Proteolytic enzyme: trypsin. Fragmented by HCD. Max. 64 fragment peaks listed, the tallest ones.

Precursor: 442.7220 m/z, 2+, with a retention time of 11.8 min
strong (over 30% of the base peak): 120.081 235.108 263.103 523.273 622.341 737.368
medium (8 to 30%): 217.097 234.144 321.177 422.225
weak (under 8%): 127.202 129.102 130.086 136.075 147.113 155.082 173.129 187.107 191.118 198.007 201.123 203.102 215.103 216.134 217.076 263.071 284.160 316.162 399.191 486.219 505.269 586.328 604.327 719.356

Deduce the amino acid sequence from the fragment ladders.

Since the precursor at m/z 442.7220 has charge 2+, its neutral mass is 883.429 Da.

From the C-terminus, the y series, with water plus one proton (19.018) as its origin:
y1 147.113: +128.095 = K
y2 234.144: +87.031 = S
y3 321.177: +87.033 = S
y4 422.225: +101.048 = T
y5 523.273: +101.048 = T
y6 622.341: +99.068 = V
y7 737.368: +115.027 = D
End of the y ladder to MH+: 147.07 = F

It matches FDVTTSSK, which is 883.429 Da by calculation.

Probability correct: 0.99
Assignments: 120.08 -> immonium F, 129.10 -> y1-H2O, 130.09 -> y1-NH3, 147.11 -> y1, 173.13 -> int VT-CO, 187.11 -> int DV-CO, 201.12 -> int VT, 203.10 -> y4-NH3++, 215.10 -> int DV, 216.13 -> y2-H2O, 234.14 -> y2, 235.11 -> a2, 263.10 -> b2, 321.18 -> y3, 422.23 -> y4, 523.27 -> y5, 604.33 -> y6-H2O, 622.34 -> y6, 719.36 -> y7-H2O, 737.37 -> y7